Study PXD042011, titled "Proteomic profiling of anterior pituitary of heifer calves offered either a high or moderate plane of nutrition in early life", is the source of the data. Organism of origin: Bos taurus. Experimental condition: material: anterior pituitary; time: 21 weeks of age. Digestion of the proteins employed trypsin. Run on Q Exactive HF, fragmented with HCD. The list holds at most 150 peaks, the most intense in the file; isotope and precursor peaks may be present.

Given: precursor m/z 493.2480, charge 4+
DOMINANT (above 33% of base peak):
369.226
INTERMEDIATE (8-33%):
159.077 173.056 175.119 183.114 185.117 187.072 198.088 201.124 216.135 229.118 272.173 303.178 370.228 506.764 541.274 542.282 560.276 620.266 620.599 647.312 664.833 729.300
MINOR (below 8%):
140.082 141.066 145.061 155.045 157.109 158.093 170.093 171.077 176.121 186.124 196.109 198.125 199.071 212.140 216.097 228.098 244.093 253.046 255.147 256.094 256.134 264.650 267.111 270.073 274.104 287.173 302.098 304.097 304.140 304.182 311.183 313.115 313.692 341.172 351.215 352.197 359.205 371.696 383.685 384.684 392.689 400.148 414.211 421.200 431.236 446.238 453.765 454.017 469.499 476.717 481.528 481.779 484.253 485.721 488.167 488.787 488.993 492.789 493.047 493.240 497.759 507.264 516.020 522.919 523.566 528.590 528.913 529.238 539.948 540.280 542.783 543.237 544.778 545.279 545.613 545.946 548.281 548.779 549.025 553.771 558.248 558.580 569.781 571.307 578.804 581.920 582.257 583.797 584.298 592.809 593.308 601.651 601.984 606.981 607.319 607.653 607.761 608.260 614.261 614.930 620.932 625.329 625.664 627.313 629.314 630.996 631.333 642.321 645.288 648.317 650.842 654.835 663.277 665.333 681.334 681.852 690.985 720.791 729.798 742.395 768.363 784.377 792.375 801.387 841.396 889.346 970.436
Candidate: TRRPKEEDATSGTGDPPR
Posterior probability: 0.90
Modified residues: none
Intensity explained: 39%
Source protein: Ubiquitin carboxyl-terminal hydrolase (USP5, F1N3P2)
Protein positions: 76-93
Organism: Bos taurus
Observed mass: 1968.963 Da
Fragment annotation: 369.226 is y3, 175.119 is y1, 370.228 is y3 iso1, 272.173 is y2, 541.274 is y5, 198.088 is GTG-H2O internal, 542.282 is y5 iso1, 506.764 is b8++, 664.833 is b12++, 185.117 is y3++, 583.797 is b10-H2O++, 158.093 is y1-NH3, 351.215 is y3-H2O, 665.333 is b12++ iso1, 768.363 is y8-H2O, 507.264 is b8++ iso1, 484.253 is y4, 593.308 is b10++ iso1, 584.298 is b10-H2O++ iso1, 255.147 is y2-NH3, 627.313 is b11-H2O++, 841.396 is b16-NH3++, 157.109 is y1-H2O, 592.809 is b10++, 274.104 is TGD internal, 352.197 is y3-NH3, 341.172 is y7-H2O++, 681.334 is y7-H2O, 792.375 is b15-H2O++, 176.121 is y1 iso1, 497.759 is b8-H2O++, 801.387 is b15++, 256.094 is TGD-H2O internal, 384.684 is y8-H2O++, 642.321 is y6, 216.097 is GTG internal, 488.993 is prec-NH3++++
Probable co-eluting peptide: IDASKNEEDEGHSNSSPR/4 at m/z 493.72, with 229.118 is b2, 359.205 is y3, 446.238 is y4, 560.276 is y5, 647.312 is y6, 784.377 is y7, 970.436 is y9